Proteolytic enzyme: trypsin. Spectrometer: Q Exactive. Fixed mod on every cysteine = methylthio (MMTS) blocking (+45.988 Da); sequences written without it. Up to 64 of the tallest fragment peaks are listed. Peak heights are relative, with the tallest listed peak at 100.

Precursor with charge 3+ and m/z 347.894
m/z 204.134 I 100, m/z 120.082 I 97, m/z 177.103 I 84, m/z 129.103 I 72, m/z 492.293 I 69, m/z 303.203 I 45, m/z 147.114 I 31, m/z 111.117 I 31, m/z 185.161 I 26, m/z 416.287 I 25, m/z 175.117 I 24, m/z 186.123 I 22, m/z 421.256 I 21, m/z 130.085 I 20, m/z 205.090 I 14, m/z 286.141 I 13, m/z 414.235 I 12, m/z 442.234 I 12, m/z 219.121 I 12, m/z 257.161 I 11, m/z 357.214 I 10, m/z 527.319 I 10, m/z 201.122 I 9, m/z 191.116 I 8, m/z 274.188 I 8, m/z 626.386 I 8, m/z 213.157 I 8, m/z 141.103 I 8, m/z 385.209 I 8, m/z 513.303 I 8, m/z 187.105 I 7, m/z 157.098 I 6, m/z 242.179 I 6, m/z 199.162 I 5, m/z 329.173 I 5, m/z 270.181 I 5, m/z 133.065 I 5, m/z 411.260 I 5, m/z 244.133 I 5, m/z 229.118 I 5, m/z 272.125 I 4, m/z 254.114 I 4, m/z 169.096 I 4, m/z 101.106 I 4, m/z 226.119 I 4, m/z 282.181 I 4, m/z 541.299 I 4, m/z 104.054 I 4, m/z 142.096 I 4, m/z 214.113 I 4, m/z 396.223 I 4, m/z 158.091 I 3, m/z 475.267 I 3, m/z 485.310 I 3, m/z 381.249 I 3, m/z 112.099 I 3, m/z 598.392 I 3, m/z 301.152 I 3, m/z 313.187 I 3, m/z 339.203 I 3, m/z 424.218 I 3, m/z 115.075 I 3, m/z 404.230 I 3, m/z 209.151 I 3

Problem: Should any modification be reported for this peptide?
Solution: The answer is no.

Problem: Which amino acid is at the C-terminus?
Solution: Lysine, symbol K.

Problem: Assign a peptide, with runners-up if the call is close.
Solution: LKDLGVLVGK - secure

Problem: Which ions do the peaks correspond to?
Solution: 147.114 y1, 204.134 y2, 303.203 y3, 416.287 y4, 357.214 b3, 527.319 b5, 626.386 b6, 129.103 y1-H2O, 130.085 y1-NH3, 186.123 y2-H2O, 187.105 y2-NH3, 339.203 b3-H2O, 411.260 b8-NH3^2+, 598.392 a6, 270.181 internal LGV, 286.141 internal DLG, 385.209 internal DLGV, 414.235 internal KDLG, 101.106 K immonium